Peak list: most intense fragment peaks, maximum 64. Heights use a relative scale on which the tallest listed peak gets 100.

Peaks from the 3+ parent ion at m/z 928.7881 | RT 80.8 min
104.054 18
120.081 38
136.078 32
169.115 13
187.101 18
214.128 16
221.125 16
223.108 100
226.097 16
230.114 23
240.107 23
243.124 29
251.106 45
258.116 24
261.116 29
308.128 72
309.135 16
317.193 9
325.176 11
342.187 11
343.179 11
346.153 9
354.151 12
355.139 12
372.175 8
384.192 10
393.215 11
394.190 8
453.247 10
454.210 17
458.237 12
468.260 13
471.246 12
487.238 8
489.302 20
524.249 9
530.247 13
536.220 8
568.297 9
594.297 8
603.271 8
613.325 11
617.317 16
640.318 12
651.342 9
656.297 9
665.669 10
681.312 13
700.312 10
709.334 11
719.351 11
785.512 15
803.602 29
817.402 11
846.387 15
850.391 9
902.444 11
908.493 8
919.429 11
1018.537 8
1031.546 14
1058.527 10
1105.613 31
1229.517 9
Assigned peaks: y4 489.302; y9 1018.537; b2 +SY 251.106; b3 +G 308.128; a2 223.108; imm. M 104.054; imm. F 120.081; imm. Y 136.078
Best match: SYGLMEQNVYTFFVSTDANKTQIK - low
Observed mass: 2783.342 Da

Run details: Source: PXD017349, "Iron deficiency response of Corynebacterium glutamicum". The sample originates from Corynebacterium glutamicum ATCC 13032. The peptides come from proteins digested with trypsin. Instrument | TripleTOF 6600.